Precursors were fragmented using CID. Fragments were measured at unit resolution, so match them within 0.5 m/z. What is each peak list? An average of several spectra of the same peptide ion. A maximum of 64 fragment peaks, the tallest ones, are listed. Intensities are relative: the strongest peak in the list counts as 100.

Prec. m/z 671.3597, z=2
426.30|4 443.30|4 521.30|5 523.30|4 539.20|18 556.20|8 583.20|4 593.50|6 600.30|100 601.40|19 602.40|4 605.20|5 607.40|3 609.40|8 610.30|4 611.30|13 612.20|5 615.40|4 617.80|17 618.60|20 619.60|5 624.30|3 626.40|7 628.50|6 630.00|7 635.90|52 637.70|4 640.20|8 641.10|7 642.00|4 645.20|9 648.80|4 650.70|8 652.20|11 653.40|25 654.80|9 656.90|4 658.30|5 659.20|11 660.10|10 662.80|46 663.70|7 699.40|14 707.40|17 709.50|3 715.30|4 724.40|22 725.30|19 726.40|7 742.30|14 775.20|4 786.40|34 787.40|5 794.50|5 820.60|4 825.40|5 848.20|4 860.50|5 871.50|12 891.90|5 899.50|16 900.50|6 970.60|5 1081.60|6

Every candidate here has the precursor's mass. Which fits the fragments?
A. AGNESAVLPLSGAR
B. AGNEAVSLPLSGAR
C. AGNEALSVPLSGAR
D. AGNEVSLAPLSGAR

Choice C, AGNEALSVPLSGAR. Matched b and y ions per candidate: 5 for A, 7 for B, 10 for C and 6 for D.

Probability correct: 99%
Annotation: y6 (600.30) | y7 +V (699.40) | y8 +S (786.40) | y9 +L (899.50) | y10 +A (970.60) | y13 2+ +GNE (635.90) | b6 (556.20) | b8 +SV (742.30) | y11-H2O (1081.60) | b6-NH3 (539.20) | b8-H2O (724.40) | prec-H2O 2+ (662.80) | y6 iso1 (601.40) | y8 iso1 (787.40) | y9 iso1 (900.50)